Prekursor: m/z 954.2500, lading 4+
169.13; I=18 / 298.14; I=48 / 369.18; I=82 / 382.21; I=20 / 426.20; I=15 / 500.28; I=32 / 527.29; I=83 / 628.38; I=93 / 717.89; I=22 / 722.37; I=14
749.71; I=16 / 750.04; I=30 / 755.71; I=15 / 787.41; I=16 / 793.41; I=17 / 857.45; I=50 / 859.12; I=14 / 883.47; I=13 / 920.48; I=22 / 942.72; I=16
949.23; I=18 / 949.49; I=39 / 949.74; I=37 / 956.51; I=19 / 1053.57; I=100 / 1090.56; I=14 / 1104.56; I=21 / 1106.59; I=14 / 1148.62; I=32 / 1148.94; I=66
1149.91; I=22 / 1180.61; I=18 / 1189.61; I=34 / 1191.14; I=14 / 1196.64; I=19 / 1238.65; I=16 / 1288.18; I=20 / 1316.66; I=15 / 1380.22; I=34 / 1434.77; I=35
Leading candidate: [Acetyl]-EGAAPGAARPTAPNAQTPSHLGATLPVGQPVGGDPEVRK
Probability correct: 60%
Not ruled out: something unlisted, probability 40%
Ion assignments: 382.21 (internal PVGQ); 426.20 (internal PVGGD); 527.29 (y10(2+)); 628.38 (y5); 717.89 (y14(2+)); 857.45 (y8); 949.74 (p-H2O(4+)); 956.51 (y9); 1053.57 (y10); 1238.65 (y12); 1434.77 (y14)

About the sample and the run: The sample derives from Homo sapiens. Peptides were produced with trypsin as the protease. Which fragmentation method? HCD.